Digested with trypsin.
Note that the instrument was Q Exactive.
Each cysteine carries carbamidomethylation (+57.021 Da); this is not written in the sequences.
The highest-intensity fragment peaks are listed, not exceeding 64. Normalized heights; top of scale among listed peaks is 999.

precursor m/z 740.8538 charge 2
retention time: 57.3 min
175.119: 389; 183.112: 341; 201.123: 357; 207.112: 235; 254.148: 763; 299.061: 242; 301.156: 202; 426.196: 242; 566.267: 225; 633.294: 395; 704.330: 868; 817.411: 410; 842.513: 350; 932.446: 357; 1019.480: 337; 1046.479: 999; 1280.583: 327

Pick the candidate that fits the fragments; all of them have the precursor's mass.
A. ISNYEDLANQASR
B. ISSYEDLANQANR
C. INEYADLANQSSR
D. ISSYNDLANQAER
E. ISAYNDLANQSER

Answer: E
b and y ions with a match: 3 for A, 3 for B, 1 for C, 3 for D and 8 for E.

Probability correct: 0.99
Identified fragments: 175.119 is y_1+, 183.112 is b_2-H2O+, 201.123 is b_2+, 254.148 is b_3-H2O+, 633.294 is y_5+, 704.330 is y_6+, 817.411 is y_7+, 932.446 is y_8+, 1046.479 is y_9+, 1280.583 is y_11+